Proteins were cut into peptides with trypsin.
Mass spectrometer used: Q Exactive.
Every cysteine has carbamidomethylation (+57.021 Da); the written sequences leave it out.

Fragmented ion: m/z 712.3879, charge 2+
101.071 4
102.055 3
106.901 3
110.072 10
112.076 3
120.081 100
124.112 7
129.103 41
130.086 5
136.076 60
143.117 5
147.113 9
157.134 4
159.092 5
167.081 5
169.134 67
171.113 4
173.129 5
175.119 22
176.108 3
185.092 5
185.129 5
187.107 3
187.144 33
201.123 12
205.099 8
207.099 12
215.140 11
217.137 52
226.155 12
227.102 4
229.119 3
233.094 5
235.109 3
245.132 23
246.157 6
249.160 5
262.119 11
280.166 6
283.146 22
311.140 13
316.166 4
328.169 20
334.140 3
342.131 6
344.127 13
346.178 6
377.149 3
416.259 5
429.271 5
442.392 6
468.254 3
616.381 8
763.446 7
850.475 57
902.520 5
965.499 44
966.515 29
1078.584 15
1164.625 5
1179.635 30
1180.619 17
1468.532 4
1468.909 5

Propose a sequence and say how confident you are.
1. IMTIDSFSLAVAR (prob. 0.99)

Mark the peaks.
y1 +R	175.119
y2 +A	246.157
y4 +AV	416.259
y6 +SL	616.381
y7 +F	763.446
y8 +S	850.475
y9 +D	965.499
y10 +I	1078.584
y11 +T	1179.635
b2 +IM	245.132
b3 +T	346.178
b3-H2O	328.169
a2	217.137
internal-AV-CO	143.117
internal-LA-CO	157.134
internal-AV	171.113
internal-SL-CO	173.129
internal-LA	185.129
internal-TI-CO	187.144
internal-SL	201.123
internal-MT-CO	205.099
internal-TI	215.140
internal-ID	229.119
internal-MT	233.094
internal-SF	235.109
imm F	120.081

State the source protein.
DNA 3'-5' helicase (FUT82_04030, A0AAE6IS36, Treponema phagedenis), residues 95 to 107 (not unique: other genes encoding it, 1).

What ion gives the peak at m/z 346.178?
The ion b3 gives the peak at m/z 346.178; it corresponds to the first 3 residues (IMT), charge 1+.

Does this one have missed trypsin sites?
No.